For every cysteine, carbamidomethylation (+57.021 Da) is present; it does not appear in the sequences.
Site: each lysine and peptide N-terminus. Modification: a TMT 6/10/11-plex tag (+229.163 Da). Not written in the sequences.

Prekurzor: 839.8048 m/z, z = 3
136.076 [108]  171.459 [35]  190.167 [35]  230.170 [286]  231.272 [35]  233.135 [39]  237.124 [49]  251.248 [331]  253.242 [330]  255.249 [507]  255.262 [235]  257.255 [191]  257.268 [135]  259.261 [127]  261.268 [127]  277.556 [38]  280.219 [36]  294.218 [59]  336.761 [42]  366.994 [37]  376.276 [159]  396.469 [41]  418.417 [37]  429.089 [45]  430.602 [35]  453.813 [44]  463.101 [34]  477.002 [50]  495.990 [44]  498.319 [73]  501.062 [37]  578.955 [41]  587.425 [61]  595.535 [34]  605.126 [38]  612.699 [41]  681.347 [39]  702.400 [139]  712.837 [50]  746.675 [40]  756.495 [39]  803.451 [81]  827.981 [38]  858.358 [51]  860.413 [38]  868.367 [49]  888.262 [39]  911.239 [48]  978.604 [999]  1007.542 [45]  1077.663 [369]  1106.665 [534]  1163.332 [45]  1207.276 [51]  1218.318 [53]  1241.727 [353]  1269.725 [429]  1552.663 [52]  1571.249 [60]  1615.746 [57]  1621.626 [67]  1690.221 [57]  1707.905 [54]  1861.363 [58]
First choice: KLYDQYLQGFTYYK
How sure: almost certain, 99%
Modifications: only the fixed ones
Theoretical neutral mass: 2516.3924 Da
Mass error: +0.1 ppm
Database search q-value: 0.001
Protein match: ATP-binding cassette, sub-family D (ALD), member 3a (A0A3Q2CX80)
Residues: 70-83
Annotated peaks: [(136.076, "imm Y"), (230.170, "tag ion"), (294.218, "b1²⁺"), (376.276, "y1"), (587.425, "b1"), (702.400, "y3"), (803.451, "y4"), (978.604, "b4"), (1007.542, "y6"), (1106.665, "b5"), (1241.727, "a6"), (1269.725, "b6")]

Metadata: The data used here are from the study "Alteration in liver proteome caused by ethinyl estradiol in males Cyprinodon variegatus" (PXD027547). Species: Cyprinodon variegatus. Protease used: trypsin. The mass spectrometer was LTQ Orbitrap Elite.